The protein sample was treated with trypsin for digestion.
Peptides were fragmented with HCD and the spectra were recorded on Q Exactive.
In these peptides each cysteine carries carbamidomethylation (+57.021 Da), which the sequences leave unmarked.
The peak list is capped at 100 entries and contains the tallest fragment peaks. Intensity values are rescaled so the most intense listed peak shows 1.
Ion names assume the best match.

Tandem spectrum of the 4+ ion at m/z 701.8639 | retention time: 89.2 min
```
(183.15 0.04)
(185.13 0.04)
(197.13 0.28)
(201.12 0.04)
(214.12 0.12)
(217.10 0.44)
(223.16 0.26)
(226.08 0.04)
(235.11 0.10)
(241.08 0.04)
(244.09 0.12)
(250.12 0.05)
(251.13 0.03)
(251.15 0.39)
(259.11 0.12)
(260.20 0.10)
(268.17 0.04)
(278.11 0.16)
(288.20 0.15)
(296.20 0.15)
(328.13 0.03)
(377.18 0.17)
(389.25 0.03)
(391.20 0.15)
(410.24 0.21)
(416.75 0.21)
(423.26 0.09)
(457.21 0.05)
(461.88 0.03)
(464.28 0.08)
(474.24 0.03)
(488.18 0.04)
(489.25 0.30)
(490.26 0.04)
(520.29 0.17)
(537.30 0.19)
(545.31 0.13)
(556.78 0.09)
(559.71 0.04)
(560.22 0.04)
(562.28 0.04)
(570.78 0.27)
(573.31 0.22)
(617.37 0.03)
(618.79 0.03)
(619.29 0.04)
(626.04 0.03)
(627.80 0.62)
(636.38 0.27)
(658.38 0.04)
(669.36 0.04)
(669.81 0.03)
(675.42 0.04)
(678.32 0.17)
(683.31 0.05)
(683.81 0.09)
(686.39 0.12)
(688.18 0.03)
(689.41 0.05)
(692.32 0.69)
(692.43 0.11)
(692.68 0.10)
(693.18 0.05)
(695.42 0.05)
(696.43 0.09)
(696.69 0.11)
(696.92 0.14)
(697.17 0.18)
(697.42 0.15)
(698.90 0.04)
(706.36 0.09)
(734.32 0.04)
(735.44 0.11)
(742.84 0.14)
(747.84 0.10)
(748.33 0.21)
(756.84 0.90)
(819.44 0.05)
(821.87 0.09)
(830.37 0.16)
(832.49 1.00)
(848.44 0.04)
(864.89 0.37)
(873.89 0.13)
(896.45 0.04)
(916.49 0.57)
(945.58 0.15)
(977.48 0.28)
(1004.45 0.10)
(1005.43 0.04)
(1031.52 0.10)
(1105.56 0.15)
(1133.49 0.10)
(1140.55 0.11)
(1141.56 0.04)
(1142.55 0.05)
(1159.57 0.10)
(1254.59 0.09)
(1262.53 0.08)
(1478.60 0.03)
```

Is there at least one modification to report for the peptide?
No, nothing to report.

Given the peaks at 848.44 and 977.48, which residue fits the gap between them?
The distance between the peaks is 129.04, which fits the residue mass of glutamate (E), 129.04.

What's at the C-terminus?
It is lysine (K).

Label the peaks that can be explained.
260.20 -> y2 +LK, 423.26 -> y3 +Y, 537.30 -> y4 +N, 636.38 -> y5 +V, 735.44 -> y6 +V, 832.49 -> y7 +P, 416.75 -> y7(2+), 945.58 -> y8 +L, 251.15 -> b2 +HL, 464.28 -> b4 +GR, 848.44 -> b8, 977.48 -> b9 +E, 489.25 -> b9(2+), 1140.55 -> b10 +Y, 570.78 -> b10(2+), 1254.59 -> b11 +N, 627.80 -> b11(2+), 692.32 -> b12(2+) +E, 461.88 -> b12(3+), 756.84 -> b13(2+) +E, 830.37 -> b14(2+) +F, 873.89 -> b15(2+) +S, 618.79 -> b11-H2O(2+), 619.29 -> b11-NH3(2+), 683.31 -> b12-H2O(2+), 683.81 -> b12-NH3(2+), 747.84 -> b13-H2O(2+), 748.33 -> b13-NH3(2+), 864.89 -> b15-H2O(2+), 223.16 -> a2, 197.13 -> internal-PV, 201.12 -> internal-SL, 214.12 -> internal-VN, 226.08 -> internal-NE-H2O, 235.11 -> internal-FS, 244.09 -> internal-NE, 250.12 -> internal-YN-CO, 278.11 -> internal-YN, 296.20 -> internal-PVV, 377.18 -> internal-VNY, 391.20 -> internal-NYL, 410.24 -> internal-PVVN, 573.31 -> internal-PVVNY, 686.39 -> internal-PVVNYL

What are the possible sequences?
* HLGRPTEGEYNEEFSLLPVVNYLK - 99%

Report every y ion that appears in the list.
y2, y3, y4, y5, y6, y7 and y8.

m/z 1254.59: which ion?
Ion: b11. m/z: 1254.59. Corresponds to the first 11 residues (HLGRPTEGEYN), charge 1+.

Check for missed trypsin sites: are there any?
Zero.

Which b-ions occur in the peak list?
b2, b4, b8, b9, b10, b11, b12, b13, b14 and b15.